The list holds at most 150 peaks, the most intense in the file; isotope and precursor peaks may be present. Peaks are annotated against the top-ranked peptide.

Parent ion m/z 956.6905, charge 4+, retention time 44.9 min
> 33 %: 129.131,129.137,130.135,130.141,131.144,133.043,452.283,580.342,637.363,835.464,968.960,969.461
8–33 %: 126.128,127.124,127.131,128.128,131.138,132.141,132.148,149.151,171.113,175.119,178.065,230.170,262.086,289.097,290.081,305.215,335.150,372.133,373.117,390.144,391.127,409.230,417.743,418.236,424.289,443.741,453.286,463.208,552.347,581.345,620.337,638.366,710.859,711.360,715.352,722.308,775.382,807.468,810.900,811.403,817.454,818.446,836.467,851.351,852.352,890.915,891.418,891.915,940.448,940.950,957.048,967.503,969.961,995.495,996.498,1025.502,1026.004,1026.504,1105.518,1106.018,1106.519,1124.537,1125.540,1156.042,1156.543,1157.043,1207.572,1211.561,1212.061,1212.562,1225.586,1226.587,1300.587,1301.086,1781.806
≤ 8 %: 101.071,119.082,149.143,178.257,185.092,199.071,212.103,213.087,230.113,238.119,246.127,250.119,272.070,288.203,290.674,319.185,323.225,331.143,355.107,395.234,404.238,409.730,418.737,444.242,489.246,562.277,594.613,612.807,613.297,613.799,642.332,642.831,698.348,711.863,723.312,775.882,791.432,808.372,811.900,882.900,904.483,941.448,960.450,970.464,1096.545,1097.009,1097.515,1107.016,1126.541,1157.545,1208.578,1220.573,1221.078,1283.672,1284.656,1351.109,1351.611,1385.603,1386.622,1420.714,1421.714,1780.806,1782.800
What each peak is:
101.071: Q immonium
126.128: reporter
127.124: reporter
127.131: reporter
128.128: reporter
129.131: reporter
129.137: reporter
130.135: reporter
130.141: reporter
131.138: reporter
131.144: reporter
132.141: reporter
132.148: reporter
133.043: C(cam) immonium
171.113: internal LG
175.119: y1+
212.103: internal QT-H2O
230.113: internal QT
262.086: internal TC(+57.02)
272.070: internal C(+57.02)E-H2O
289.097: internal C(+57.02)Q
290.081: internal C(+57.02)E
305.215: intact tag
331.143: internal C(+57.02)LG
335.150: y2+
372.133: internal TC(+57.02)Q-H2O
373.117: internal TC(+57.02)E-H2O
390.144: internal TC(+57.02)Q
391.127: internal TC(+57.02)E
424.289: a1+
452.283: b1+
453.286: b1+ 13C
463.208: y3+
552.347: a2+
562.277: y4+
580.342: b2+
581.345: b2+ 13C
620.337: b3-NH3+
637.363: b3+
638.366: b3+ 13C
642.332: y7++
642.831: y7++ 13C
710.859: y8++
711.360: y8++ 13C
711.863: y8++ 13C2
722.308: y5+
723.312: y5+ 13C
775.382: y9++
775.882: y9++ 13C
807.468: a5+
810.900: y10++
811.403: y10++ 13C
811.900: y10++ 13C2
817.454: b5-H2O+
835.464: b5+
836.467: b5+ 13C
851.351: y6+
852.352: y6+ 13C
890.915: y11++
891.418: y11++ 13C
891.915: y11++ 13C2
940.448: y12++
940.950: y12++ 13C
941.448: y12++ 13C2
960.450: y13-NH3++
967.503: a6+
968.960: y13++
969.461: y13++ 13C
969.961: y13++ 13C2
970.464: y13++ 13C3
995.495: b6+
996.498: b6+ 13C
1025.502: y14++
1026.004: y14++ 13C
1026.504: y14++ 13C2
1096.545: a7+
1097.009: y15-NH3++
1097.515: y15-NH3++ 13C
1105.518: y15++
1106.018: y15++ 13C
1106.519: y15++ 13C2
1107.016: y15++ 13C3
1124.537: b7+
1125.540: b7+ 13C
1126.541: b7+ 13C2
1156.042: y16++
1156.543: y16++ 13C
1157.043: y16++ 13C2
1157.545: y16++ 13C3
1207.572: b8-H2O+
1208.578: b8-H2O+ 13C
1211.561: y17-NH3++
1212.061: y17-NH3++ 13C
1212.562: y17-NH3++ 13C2
1225.586: b8+
1226.587: b8+ 13C
1420.714: y8+
1421.714: y8+ 13C
Top hit: (+304.21)-FQGPTC(+57.02)ETC(+57.02)QTC(+57.02)LGVC(+57.02)AEHK(+304.21)EC(+57.02)VQC(+57.02)R
Assignment confidence: 99%
Molecular formula: C143[13C]14H253N43[15N]4O51S6
Calculated mass: 3822.7324 Da
Precursor mass error: +0.1 ppm
Intensity explained: 83%
Bond coverage: 23 of 25
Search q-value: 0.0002
Protein match: Integrin beta-1 (Itgb1, P09055)
Location: 625-650
Organism: Mus musculus

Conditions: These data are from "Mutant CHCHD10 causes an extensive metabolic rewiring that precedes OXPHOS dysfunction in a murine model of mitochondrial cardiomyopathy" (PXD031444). The sample is from Mus musculus. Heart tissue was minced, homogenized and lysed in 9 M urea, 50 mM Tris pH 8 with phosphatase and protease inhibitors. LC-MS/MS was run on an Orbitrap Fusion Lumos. Recorded for this sample: material: heart. Digestion: trypsin. Instrument and fragmentation method: Orbitrap Fusion Lumos, HCD.